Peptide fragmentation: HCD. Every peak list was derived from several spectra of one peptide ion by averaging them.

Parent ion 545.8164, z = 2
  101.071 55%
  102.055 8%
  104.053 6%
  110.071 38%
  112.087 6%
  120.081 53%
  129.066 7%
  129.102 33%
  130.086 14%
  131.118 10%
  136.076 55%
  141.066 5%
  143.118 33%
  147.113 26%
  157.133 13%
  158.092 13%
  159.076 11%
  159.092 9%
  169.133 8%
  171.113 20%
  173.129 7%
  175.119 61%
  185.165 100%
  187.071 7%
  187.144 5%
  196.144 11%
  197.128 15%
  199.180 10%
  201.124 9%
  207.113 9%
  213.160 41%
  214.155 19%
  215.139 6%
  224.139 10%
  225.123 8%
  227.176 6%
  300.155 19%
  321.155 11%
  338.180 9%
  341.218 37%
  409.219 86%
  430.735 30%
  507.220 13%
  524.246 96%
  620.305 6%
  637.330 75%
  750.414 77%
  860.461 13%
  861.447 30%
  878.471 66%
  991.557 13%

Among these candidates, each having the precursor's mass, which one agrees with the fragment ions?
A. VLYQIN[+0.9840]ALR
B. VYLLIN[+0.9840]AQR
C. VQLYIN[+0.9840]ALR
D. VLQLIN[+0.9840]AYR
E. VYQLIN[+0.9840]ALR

D fits best.

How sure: 99%
Fragment assignments: 185.165 = a2 | 524.246 = y4 | 409.219 = y3 | 750.414 = y6 | 637.330 = y5 | 878.471 = y7 | 175.119 = y1 | 136.076 = immonium Y | 101.071 = immonium Q | 213.160 = b2 | 341.218 = b3 | 861.447 = y7-17 | 300.155 = internal-IN[+0.9840]A | 991.557 = y8 | 507.220 = y4-17 | 158.092 = y1-17 | 159.076 = internal-N[+0.9840]A-28 | 321.155 = y2-17 | 199.180 = internal-LI-28 | 338.180 = y2 | 187.071 = internal-N[+0.9840]A | 112.087 = immonium R-17 | 227.176 = internal-LI | 620.305 = y5-17